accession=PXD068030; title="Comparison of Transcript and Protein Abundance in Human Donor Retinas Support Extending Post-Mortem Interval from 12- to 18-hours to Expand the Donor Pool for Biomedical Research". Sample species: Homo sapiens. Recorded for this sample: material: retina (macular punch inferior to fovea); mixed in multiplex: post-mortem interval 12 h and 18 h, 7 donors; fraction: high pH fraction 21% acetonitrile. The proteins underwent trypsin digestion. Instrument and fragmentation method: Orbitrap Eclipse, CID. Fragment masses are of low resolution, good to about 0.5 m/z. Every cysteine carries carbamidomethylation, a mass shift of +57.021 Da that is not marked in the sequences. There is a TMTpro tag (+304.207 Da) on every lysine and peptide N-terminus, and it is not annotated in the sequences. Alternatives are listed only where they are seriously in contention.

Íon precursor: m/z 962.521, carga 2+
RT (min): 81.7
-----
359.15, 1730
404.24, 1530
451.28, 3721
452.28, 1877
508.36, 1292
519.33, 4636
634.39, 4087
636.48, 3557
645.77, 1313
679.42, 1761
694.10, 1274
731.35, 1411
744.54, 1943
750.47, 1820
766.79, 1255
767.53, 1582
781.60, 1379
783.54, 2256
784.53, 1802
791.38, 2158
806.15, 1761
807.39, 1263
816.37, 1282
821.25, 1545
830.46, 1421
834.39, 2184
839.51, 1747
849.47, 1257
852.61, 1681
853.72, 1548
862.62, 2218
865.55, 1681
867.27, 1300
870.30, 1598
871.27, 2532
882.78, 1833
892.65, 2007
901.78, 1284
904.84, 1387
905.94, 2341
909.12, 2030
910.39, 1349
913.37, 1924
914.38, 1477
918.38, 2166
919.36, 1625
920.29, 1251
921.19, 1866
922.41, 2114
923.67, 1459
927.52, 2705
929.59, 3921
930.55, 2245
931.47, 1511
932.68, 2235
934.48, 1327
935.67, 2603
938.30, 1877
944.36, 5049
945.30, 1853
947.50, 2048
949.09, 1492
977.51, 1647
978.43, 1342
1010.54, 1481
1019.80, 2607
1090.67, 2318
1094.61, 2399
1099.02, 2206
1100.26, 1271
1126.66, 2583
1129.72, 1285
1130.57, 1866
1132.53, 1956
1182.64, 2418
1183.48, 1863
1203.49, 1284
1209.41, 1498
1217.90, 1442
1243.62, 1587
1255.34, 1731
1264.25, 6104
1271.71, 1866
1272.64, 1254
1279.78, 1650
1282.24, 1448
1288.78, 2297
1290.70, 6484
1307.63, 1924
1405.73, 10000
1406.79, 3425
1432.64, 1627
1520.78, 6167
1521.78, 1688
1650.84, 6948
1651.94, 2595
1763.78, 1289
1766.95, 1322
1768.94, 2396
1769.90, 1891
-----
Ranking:
* VN[Deamidated]DSILFVNEVDVR: high, 99%
Formula: C79[13C]7H139N19[15N]2O28 | Calculated monoisotopic mass: 1923.0274 Da | Matched intensity: 32% | Protein: Disks large homolog 4 (DLG4, P78352) | Protein's organism: Homo sapiens | Observed mass: 1923.027 Da | Stretches of unproven order: S4-I5, E10-D12, V13-R14
Peak annotations: 731.35 y6; 830.46 y7; 977.51 y8; 1090.67 y9; 1290.70 y11; 1405.73 y12; 1520.78 y13; 404.24 b1; 519.33 b2; 634.39 b3; 834.39 b5; 947.50 b6; 1094.61 b7; 1307.63 b9; 1650.84 b12; 816.37 b5-H2O; 929.59 b6-H2O; 1279.78 a9; 1406.79 y12 M+1; 1521.78 y13 M+1; 1651.94 b12 M+1